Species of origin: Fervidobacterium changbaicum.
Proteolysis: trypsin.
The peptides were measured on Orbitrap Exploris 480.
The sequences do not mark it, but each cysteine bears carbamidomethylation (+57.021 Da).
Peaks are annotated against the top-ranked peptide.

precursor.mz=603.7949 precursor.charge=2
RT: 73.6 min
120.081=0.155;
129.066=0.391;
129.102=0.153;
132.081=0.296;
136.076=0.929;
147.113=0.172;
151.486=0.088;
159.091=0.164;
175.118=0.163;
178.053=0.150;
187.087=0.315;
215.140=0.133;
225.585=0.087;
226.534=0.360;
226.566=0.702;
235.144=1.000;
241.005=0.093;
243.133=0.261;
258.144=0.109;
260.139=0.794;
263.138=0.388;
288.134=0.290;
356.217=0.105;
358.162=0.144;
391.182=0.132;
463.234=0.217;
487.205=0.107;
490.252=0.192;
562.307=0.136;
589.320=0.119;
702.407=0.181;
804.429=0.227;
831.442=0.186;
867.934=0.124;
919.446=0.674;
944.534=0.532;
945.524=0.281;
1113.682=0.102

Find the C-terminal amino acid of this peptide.
K = lysine.

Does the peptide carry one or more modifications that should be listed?
No, there is none to report.

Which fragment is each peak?
- y1-H2O, 129.10
- y1, 147.11
- imm. W, 159.09
- a2, 260.14
- b2, 288.13
- int(DEL), 358.16
- y4, 463.23
- y5, 562.31
- y7, 804.43

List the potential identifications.
1. TWDELVNMAK (very strong, 99%)
Likely co-fragmented peptide: YVLELVVDEK (2+), giving b2 263.14, y3 391.18, y4 490.25, y5 589.32, y6 702.41, y7 831.44, y8 944.53